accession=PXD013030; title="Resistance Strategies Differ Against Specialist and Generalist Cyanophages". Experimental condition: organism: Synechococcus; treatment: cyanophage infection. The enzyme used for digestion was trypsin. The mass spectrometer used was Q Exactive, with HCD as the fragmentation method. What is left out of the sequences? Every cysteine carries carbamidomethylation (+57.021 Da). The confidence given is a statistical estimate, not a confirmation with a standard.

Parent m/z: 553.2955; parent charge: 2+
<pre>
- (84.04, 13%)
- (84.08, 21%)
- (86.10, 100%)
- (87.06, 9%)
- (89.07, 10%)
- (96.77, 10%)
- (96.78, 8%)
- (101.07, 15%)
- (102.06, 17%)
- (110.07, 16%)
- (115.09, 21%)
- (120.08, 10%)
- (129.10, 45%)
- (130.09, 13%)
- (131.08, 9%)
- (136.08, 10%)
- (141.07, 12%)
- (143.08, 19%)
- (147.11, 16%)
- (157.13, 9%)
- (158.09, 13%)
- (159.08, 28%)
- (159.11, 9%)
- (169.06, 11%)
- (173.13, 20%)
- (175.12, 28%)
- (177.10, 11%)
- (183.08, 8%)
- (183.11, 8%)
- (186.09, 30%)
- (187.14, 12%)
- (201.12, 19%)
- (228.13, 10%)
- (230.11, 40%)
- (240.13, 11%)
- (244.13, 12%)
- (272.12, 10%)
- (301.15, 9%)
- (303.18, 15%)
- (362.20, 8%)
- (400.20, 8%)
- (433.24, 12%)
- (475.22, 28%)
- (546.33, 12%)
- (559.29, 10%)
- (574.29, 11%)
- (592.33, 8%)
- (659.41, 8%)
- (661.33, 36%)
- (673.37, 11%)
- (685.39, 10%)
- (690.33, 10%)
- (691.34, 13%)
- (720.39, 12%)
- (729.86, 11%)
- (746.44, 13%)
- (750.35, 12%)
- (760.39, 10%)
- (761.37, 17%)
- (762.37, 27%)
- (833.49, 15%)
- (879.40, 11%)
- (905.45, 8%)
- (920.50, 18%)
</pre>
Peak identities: 84.08 imm. K-NH3; 86.10 imm. L/I; 87.06 imm. N; 129.10 y1-H2O; 130.09 y1-NH3; 147.11 y1; 158.09 a2; 169.06 b2-NH3; 186.09 b2; 201.12 y2-NH3; 362.20 y4; 433.24 y5; 546.33 y6; 659.41 y7; 746.44 y8; 920.50 y10
Peptide: ANSSSLLASGAK
P(correct): 0.99
PTMs: none
Chemical formula: C45H80N14O18
Calculated monoisotopic mass: 1104.5775 Da
Matched intensity: 34%
Backbone bonds with an ion: 7 of 11
Residues whose order the peaks leave open: A1-N2, S9-A11